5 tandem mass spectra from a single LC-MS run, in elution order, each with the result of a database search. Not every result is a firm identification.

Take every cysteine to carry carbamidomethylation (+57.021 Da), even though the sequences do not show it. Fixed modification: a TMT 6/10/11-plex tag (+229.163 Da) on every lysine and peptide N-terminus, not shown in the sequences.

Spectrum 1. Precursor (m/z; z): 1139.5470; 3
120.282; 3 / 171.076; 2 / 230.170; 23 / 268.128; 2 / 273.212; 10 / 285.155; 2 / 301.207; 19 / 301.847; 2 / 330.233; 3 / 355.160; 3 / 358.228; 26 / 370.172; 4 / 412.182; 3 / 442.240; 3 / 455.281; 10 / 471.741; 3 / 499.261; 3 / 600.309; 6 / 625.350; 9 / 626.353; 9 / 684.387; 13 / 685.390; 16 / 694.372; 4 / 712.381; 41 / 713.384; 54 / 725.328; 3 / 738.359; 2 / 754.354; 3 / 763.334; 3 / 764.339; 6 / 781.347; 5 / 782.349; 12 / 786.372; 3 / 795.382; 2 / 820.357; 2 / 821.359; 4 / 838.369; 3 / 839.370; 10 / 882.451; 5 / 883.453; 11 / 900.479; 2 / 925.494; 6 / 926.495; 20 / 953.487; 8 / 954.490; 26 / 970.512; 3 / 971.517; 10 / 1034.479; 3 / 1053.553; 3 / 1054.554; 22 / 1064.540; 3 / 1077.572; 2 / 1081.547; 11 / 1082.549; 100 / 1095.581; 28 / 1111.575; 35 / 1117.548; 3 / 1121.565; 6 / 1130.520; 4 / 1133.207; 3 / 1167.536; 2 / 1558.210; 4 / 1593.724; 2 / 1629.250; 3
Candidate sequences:
1. AGPP[+15.9949]GSP[+15.9949]GAQGPPGPSGATGLSGDGGERGETGPP[+15.9949]GR (prob. 35%)
Labelled peaks:
120.282; 3 = n/a / 171.076; 2 = n/a / 230.170; 23 = cleaved tag / 268.128; 2 = internal GPP[+15.9949] / 273.212; 10 = a1 / 285.155; 2 = n/a / 301.207; 19 = b1 / 301.847; 2 = n/a / 330.233; 3 = a2 / 355.160; 3 = internal PP[+15.9949]GS / 358.228; 26 = b2 / 370.172; 4 = internal P[+15.9949]GAQ / 412.182; 3 = n/a / 442.240; 3 = y4 / 455.281; 10 = b3 / 471.741; 3 = y9 2+ / 499.261; 3 = y5 / 600.309; 6 = y6 / 625.350; 9 = b5 / 626.353; 9 = n/a / 684.387; 13 = a6 / 685.390; 16 = n/a / 694.372; 4 = b6-H2O / 712.381; 41 = b6 / 713.384; 54 = n/a / 725.328; 3 = n/a / 738.359; 2 = n/a / 754.354; 3 = n/a / 763.334; 3 = n/a / 764.339; 6 = n/a / 781.347; 5 = n/a / 782.349; 12 = n/a / 786.372; 3 = y8 / 795.382; 2 = n/a / 820.357; 2 = n/a / 821.359; 4 = n/a / 838.369; 3 = n/a / 839.370; 10 = n/a / 882.451; 5 = b8 / 883.453; 11 = n/a / 900.479; 2 = n/a / 925.494; 6 = a9 / 926.495; 20 = n/a / 953.487; 8 = b9 / 954.490; 26 = n/a / 970.512; 3 = n/a / 971.517; 10 = n/a / 1034.479; 3 = n/a / 1053.553; 3 = a10 / 1054.554; 22 = n/a / 1064.540; 3 = n/a / 1077.572; 2 = n/a / 1081.547; 11 = b10 / 1082.549; 100 = n/a / 1095.581; 28 = n/a / 1111.575; 35 = n/a / 1117.548; 3 = n/a / 1121.565; 6 = n/a / 1130.520; 4 = n/a / 1133.207; 3 = n/a / 1167.536; 2 = n/a / 1558.210; 4 = n/a / 1593.724; 2 = n/a / 1629.250; 3 = n/a

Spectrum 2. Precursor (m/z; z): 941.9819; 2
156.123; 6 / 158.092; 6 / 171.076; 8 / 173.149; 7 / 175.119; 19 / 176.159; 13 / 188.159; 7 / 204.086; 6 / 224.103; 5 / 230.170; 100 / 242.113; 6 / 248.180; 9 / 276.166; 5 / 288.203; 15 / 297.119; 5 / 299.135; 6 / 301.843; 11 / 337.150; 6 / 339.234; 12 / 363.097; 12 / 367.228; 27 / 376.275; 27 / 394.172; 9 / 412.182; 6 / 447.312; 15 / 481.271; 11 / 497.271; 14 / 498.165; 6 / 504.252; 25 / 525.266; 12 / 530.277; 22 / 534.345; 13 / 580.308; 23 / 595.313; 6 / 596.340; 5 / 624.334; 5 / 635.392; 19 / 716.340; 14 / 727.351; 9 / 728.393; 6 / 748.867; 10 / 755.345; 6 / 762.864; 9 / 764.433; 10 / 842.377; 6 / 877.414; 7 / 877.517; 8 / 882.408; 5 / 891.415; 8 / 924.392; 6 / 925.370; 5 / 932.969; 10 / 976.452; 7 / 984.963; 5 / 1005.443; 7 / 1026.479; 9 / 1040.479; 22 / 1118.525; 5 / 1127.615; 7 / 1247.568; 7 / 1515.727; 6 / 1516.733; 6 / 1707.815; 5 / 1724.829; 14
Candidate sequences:
1. HNNCSYLETSAK with an M+1 precursor (prob. 99%)
PTMs: only the fixed ones
Chemical formula: C74[13C]8H130N20[15N]2O26S
Calculated mass: 1880.9456 Da
Intensity explained: 44%
Labelled peaks:
156.123; 6 = n/a / 158.092; 6 = n/a / 171.076; 8 = n/a / 173.149; 7 = n/a / 175.119; 19 = n/a / 176.159; 13 = n/a / 188.159; 7 = n/a / 204.086; 6 = n/a / 224.103; 5 = n/a / 230.170; 100 = cleaved tag / 242.113; 6 = n/a / 248.180; 9 = n/a / 276.166; 5 = n/a / 288.203; 15 = n/a / 297.119; 5 = n/a / 299.135; 6 = n/a / 301.843; 11 = n/a / 337.150; 6 = n/a / 339.234; 12 = a1 / 363.097; 12 = n/a / 367.228; 27 = b1 / 376.275; 27 = y1 / 394.172; 9 = n/a / 412.182; 6 = n/a / 447.312; 15 = y2 / 481.271; 11 = b2 / 497.271; 14 = n/a / 498.165; 6 = n/a / 504.252; 25 = n/a / 525.266; 12 = n/a / 530.277; 22 = n/a / 534.345; 13 = y3 / 580.308; 23 = n/a / 595.313; 6 = b3 / 596.340; 5 = n/a / 624.334; 5 = n/a / 635.392; 19 = y4 / 716.340; 14 = n/a / 727.351; 9 = a4 / 728.393; 6 = n/a / 748.867; 10 = n/a / 755.345; 6 = b4 / 762.864; 9 = n/a / 764.433; 10 = y5 / 842.377; 6 = b5 / 877.414; 7 = n/a / 877.517; 8 = y6 / 882.408; 5 = n/a / 891.415; 8 = n/a / 924.392; 6 = n/a / 925.370; 5 = n/a / 932.969; 10 = parent-NH3 2+ / 976.452; 7 = n/a / 984.963; 5 = n/a / 1005.443; 7 = b6 / 1026.479; 9 = n/a / 1040.479; 22 = n/a / 1118.525; 5 = b7 / 1127.615; 7 = y8 / 1247.568; 7 = b8 / 1515.727; 6 = y11 / 1516.733; 6 = y11 M+1 / 1707.815; 5 = n/a / 1724.829; 14 = n/a

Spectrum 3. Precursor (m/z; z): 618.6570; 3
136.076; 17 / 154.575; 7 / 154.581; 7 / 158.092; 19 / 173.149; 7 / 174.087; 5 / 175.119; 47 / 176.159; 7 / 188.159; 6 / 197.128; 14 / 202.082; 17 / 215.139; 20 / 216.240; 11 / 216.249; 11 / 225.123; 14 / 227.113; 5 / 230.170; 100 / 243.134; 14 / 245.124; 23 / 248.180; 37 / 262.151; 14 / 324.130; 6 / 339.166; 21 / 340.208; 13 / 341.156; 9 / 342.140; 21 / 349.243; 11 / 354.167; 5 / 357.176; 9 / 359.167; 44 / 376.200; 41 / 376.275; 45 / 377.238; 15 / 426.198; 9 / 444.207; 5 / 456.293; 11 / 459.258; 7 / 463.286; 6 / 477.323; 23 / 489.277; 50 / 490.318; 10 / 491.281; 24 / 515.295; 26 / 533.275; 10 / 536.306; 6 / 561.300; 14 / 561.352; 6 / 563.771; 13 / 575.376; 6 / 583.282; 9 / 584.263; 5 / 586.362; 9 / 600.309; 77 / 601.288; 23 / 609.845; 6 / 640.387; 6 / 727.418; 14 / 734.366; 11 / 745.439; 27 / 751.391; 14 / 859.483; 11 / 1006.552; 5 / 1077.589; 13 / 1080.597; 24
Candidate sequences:
1. RYSDYPDSYTK with an M+1 precursor (prob. 99%)
PTMs: only the fixed ones
Chemical formula: C78[13C]8H127N17[15N]2O26
Calculated mass: 1851.9409 Da
Intensity explained: 25%
Labelled peaks:
136.076; 17 = Y immonium / 154.575; 7 = n/a / 154.581; 7 = n/a / 158.092; 19 = n/a / 173.149; 7 = n/a / 174.087; 5 = n/a / 175.119; 47 = n/a / 176.159; 7 = n/a / 188.159; 6 = n/a / 197.128; 14 = n/a / 202.082; 17 = n/a / 215.139; 20 = n/a / 216.240; 11 = n/a / 216.249; 11 = n/a / 225.123; 14 = n/a / 227.113; 5 = n/a / 230.170; 100 = cleaved tag / 243.134; 14 = n/a / 245.124; 23 = n/a / 248.180; 37 = n/a / 262.151; 14 = n/a / 324.130; 6 = n/a / 339.166; 21 = n/a / 340.208; 13 = n/a / 341.156; 9 = n/a / 342.140; 21 = n/a / 349.243; 11 = n/a / 354.167; 5 = n/a / 357.176; 9 = n/a / 359.167; 44 = n/a / 376.200; 41 = b4 2+ / 376.275; 45 = y1 / 377.238; 15 = n/a / 426.198; 9 = n/a / 444.207; 5 = n/a / 456.293; 11 = n/a / 459.258; 7 = n/a / 463.286; 6 = n/a / 477.323; 23 = y2 / 489.277; 50 = n/a / 490.318; 10 = n/a / 491.281; 24 = n/a / 515.295; 26 = n/a / 533.275; 10 = n/a / 536.306; 6 = n/a / 561.300; 14 = n/a / 561.352; 6 = n/a / 563.771; 13 = b7 2+ / 575.376; 6 = n/a / 583.282; 9 = n/a / 584.263; 5 = n/a / 586.362; 9 = n/a / 600.309; 77 = n/a / 601.288; 23 = n/a / 609.845; 6 = n/a / 640.387; 6 = y3 / 727.418; 14 = y4 / 734.366; 11 = b4-NH3 / 745.439; 27 = n/a / 751.391; 14 = b4 / 859.483; 11 = n/a / 1006.552; 5 = n/a / 1077.589; 13 = n/a / 1080.597; 24 = n/a

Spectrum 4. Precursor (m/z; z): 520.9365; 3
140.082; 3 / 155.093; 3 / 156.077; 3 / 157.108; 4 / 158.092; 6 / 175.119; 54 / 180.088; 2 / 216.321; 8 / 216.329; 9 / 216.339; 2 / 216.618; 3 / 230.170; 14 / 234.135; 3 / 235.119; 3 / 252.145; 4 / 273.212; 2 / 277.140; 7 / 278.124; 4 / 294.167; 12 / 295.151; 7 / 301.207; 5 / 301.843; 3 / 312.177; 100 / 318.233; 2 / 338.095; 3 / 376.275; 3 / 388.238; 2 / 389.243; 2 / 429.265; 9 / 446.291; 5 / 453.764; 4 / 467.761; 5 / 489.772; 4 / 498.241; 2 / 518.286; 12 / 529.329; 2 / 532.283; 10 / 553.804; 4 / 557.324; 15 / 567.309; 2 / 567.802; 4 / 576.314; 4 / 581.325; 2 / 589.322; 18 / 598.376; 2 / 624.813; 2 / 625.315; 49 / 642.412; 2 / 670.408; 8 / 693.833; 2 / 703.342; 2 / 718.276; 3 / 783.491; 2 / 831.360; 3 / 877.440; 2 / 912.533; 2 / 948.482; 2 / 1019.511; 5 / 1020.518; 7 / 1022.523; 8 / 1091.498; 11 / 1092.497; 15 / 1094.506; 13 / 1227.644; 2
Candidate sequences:
1. AQQLIEEADHR with a sodium ion in place of a proton (+21.982 Da); the site is not settled (prob. 90%)
Labelled peaks:
140.082; 3 = n/a / 155.093; 3 = n/a / 156.077; 3 = n/a / 157.108; 4 = y1-H2O / 158.092; 6 = y1-NH3 / 175.119; 54 = y1 / 180.088; 2 = n/a / 216.321; 8 = n/a / 216.329; 9 = n/a / 216.339; 2 = n/a / 216.618; 3 = n/a / 230.170; 14 = cleaved tag / 234.135; 3 = n/a / 235.119; 3 = n/a / 252.145; 4 = n/a / 273.212; 2 = a1 / 277.140; 7 = n/a / 278.124; 4 = n/a / 294.167; 12 = y2-H2O / 295.151; 7 = y2-NH3 / 301.207; 5 = b1 / 301.843; 3 = n/a / 312.177; 100 = y2 / 318.233; 2 = n/a / 338.095; 3 = n/a / 376.275; 3 = n/a / 388.238; 2 = n/a / 389.243; 2 = n/a / 429.265; 9 = b2 / 446.291; 5 = n/a / 453.764; 4 = n/a / 467.761; 5 = n/a / 489.772; 4 = n/a / 498.241; 2 = y4 / 518.286; 12 = n/a / 529.329; 2 = a3 / 532.283; 10 = n/a / 553.804; 4 = n/a / 557.324; 15 = b3 / 567.309; 2 = n/a / 567.802; 4 = n/a / 576.314; 4 = n/a / 581.325; 2 = n/a / 589.322; 18 = n/a / 598.376; 2 = n/a / 624.813; 2 = n/a / 625.315; 49 = n/a / 642.412; 2 = a4 / 670.408; 8 = b4 / 693.833; 2 = n/a / 703.342; 2 = n/a / 718.276; 3 = n/a / 783.491; 2 = b5 / 831.360; 3 = n/a / 877.440; 2 = n/a / 912.533; 2 = n/a / 948.482; 2 = n/a / 1019.511; 5 = n/a / 1020.518; 7 = n/a / 1022.523; 8 = n/a / 1091.498; 11 = n/a / 1092.497; 15 = n/a / 1094.506; 13 = n/a / 1227.644; 2 = n/a

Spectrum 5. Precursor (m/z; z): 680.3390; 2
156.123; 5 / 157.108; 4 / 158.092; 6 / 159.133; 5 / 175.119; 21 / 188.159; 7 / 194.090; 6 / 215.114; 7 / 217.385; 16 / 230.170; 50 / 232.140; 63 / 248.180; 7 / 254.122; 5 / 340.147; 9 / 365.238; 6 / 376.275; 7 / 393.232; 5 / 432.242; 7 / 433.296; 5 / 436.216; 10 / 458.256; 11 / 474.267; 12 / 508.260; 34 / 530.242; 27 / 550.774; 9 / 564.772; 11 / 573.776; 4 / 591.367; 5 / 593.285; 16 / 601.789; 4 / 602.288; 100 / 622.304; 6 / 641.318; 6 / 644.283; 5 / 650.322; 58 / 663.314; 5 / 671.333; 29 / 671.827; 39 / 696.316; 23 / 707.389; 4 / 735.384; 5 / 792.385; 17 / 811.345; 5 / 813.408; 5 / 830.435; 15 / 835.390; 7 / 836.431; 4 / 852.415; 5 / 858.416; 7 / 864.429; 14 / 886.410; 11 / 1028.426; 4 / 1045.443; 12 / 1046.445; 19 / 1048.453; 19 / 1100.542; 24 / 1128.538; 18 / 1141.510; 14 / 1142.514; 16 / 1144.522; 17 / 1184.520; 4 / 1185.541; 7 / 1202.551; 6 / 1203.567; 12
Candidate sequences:
1. YDNLELEGR, carrying a sodium ion in place of a proton (+21.982 Da) at an undetermined site (prob. 90%)
Labelled peaks:
156.123; 5 = n/a / 157.108; 4 = y1-H2O / 158.092; 6 = y1-NH3 / 159.133; 5 = n/a / 175.119; 21 = y1 / 188.159; 7 = n/a / 194.090; 6 = n/a / 215.114; 7 = y2-NH3 / 217.385; 16 = n/a / 230.170; 50 = cleaved tag / 232.140; 63 = y2 / 248.180; 7 = n/a / 254.122; 5 = n/a / 340.147; 9 = n/a / 365.238; 6 = a1 / 376.275; 7 = n/a / 393.232; 5 = b1 / 432.242; 7 = n/a / 433.296; 5 = n/a / 436.216; 10 = n/a / 458.256; 11 = n/a / 474.267; 12 = y4 / 508.260; 34 = b2 / 530.242; 27 = n/a / 550.774; 9 = n/a / 564.772; 11 = n/a / 573.776; 4 = n/a / 591.367; 5 = n/a / 593.285; 16 = n/a / 601.789; 4 = n/a / 602.288; 100 = n/a / 622.304; 6 = b3 / 641.318; 6 = n/a / 644.283; 5 = n/a / 650.322; 58 = n/a / 663.314; 5 = n/a / 671.333; 29 = parent-H2O 2+ / 671.827; 39 = parent-NH3 2+ / 696.316; 23 = n/a / 707.389; 4 = a4 / 735.384; 5 = b4 / 792.385; 17 = n/a / 811.345; 5 = n/a / 813.408; 5 = n/a / 830.435; 15 = n/a / 835.390; 7 = y7-NH3 / 836.431; 4 = n/a / 852.415; 5 = y7 / 858.416; 7 = a5 / 864.429; 14 = n/a / 886.410; 11 = b5 / 1028.426; 4 = n/a / 1045.443; 12 = n/a / 1046.445; 19 = n/a / 1048.453; 19 = n/a / 1100.542; 24 = a7 / 1128.538; 18 = b7 / 1141.510; 14 = n/a / 1142.514; 16 = n/a / 1144.522; 17 = n/a / 1184.520; 4 = n/a / 1185.541; 7 = n/a / 1202.551; 6 = n/a / 1203.567; 12 = n/a

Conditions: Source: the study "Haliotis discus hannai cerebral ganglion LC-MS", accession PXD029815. Sample origin: Haliotis discus hannai. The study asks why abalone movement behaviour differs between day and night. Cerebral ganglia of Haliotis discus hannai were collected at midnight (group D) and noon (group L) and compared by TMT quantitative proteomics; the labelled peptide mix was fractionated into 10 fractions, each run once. Experimental condition: run type: fraction series; material: cerebral ganglion; time of day: 00:00 (group D) and 12:00 (group L) mixed in TMT set. Peptides were generated by digestion with trypsin. For these measurements the instrument was LTQ FT and fragmentation was done by HCD.